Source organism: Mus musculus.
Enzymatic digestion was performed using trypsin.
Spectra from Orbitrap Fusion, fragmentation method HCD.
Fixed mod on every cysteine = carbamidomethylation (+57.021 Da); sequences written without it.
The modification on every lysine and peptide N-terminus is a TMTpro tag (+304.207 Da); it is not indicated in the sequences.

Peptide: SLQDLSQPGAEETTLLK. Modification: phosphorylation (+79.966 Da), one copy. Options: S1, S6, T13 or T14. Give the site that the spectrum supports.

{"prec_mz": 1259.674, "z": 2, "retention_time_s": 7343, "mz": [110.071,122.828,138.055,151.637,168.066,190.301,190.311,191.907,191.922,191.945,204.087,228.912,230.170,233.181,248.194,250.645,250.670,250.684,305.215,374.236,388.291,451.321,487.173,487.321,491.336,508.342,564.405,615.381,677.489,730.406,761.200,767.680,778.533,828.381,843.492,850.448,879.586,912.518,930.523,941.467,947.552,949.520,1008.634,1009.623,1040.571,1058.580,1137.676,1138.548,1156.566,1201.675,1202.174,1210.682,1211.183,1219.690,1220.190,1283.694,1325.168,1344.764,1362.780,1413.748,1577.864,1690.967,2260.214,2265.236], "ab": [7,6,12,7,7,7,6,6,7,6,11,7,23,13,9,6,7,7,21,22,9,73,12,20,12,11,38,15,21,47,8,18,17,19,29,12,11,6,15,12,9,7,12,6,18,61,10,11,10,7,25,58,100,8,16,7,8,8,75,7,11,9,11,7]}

Agreement with b4 at 828.381, b5 at 941.467 and y12 at 1577.864 is found for S1 but not for S6. It is S1, and not T13, that fits b4 at 828.381, b5 at 941.467 and y10 at 1362.780. Placement on S1 fits y4 at 778.533, b4 at 828.381 and y10 at 1362.780; placement on T14 does not. Site: S1. Peptide: S(+79.97)LQDLSQPGAEETTLLK.

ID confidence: 99%
Annotated peaks:
- intact tag, 305.22
- y1, 451.32
- b2-98, 487.32
- y2, 564.41
- b3-98, 615.38
- y3, 677.49
- b4-98, 730.41
- y4, 778.53
- b4, 828.38
- b5-98, 843.49
- y5, 879.59
- b6-98, 930.52
- b5, 941.47
- y6, 1008.63
- b7-98, 1058.58
- y7, 1137.68
- b7-18, 1138.55
- b7, 1156.57
- precursor-98^2, 1210.68
- precursor-98^2+i, 1211.18
- b10-98, 1283.69
- y10-18, 1344.76
- y10, 1362.78
- y12, 1577.86
- y13, 1690.97